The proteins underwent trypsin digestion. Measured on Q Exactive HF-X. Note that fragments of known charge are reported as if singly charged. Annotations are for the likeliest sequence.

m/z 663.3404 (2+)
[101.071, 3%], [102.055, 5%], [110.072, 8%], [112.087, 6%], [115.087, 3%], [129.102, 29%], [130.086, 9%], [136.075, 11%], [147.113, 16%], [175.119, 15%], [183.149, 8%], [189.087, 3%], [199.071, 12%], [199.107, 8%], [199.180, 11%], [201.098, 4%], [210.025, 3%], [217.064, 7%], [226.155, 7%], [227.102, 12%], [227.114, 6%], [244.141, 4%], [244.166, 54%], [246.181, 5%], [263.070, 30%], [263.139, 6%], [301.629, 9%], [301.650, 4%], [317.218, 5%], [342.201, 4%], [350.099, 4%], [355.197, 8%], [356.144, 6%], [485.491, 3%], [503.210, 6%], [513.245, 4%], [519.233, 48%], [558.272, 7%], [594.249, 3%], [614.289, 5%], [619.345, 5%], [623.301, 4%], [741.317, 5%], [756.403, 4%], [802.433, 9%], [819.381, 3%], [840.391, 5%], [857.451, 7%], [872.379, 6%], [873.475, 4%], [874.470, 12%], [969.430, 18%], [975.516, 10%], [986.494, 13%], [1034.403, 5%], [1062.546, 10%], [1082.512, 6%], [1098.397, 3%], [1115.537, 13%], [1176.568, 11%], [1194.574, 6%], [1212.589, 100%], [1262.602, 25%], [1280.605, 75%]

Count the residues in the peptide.
11 amino acid residues.

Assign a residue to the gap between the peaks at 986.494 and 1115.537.
The interval measures 129.043 and matches glutamate (E), residue mass 129.043.

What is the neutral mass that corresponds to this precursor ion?
1324.666 Da, which is the difference m/z − 1.00728 multiplied by 2.

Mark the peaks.
mz,ion
1212.59,y10
244.17,y2
129.10,y1-18
147.11,y1
1115.54,y9
986.49,y8
130.09,y1-17
183.15,a2
355.20,y3-18
110.07,imm H
226.16,y2-18
857.45,y7
558.27,y9(2+)
1194.57,y10-18
356.14,int(PEE)
1082.51,b9
102.06,imm E
741.32,int(PEETHF)
619.35,y5
513.25,int(HFVE)
756.40,y6
594.25,int(PEETH)

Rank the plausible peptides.
IPEETHFVEPK
Probability: 0.99
Could also be: none

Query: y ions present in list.
y1, y2, y5, y6, y7, y8, y9 and y10.

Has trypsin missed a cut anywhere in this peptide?
Zero.

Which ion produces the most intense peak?
m/z 1212.589: y10, the last 10 residues (PEETHFVEPK), charge 1+.